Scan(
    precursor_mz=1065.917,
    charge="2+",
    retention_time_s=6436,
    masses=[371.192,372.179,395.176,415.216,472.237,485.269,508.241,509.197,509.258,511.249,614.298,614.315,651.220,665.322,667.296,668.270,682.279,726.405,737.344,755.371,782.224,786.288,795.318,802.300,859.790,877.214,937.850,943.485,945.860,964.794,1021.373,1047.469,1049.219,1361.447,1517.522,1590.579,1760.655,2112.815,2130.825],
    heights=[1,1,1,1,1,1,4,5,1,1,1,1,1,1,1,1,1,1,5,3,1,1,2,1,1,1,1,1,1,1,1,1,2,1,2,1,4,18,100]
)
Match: QIETAASAC[+57.0215]C[+57.0215]DEGASADC[+57.0215]SK 0.90
Mods: carbamidomethylation on C9, carbamidomethylation on C10 and carbamidomethylation on C18
Calculated mass: 2129.8300 Da
Intensity explained: 68%
Bond coverage: 5 of 19
Order not fixed by the main ion series: Q1-E3, S7-E12, G13-A16, D17-K20
Fragment ions: 2130.825 (precursor) | 509.197 (y4) | 1760.655 (y17) | 755.371 (b8-NH3) | 795.318 (y8) | 1517.522 (y14) | 786.288 (y15-NH3^2+) | 614.315 (b6) | 371.192 (b3) | 472.237 (b4) | 1021.373 (y10-H2O)

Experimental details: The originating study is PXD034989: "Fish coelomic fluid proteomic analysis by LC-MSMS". The sample was digested using trypsin. Acquisition instrument: timsTOF Pro.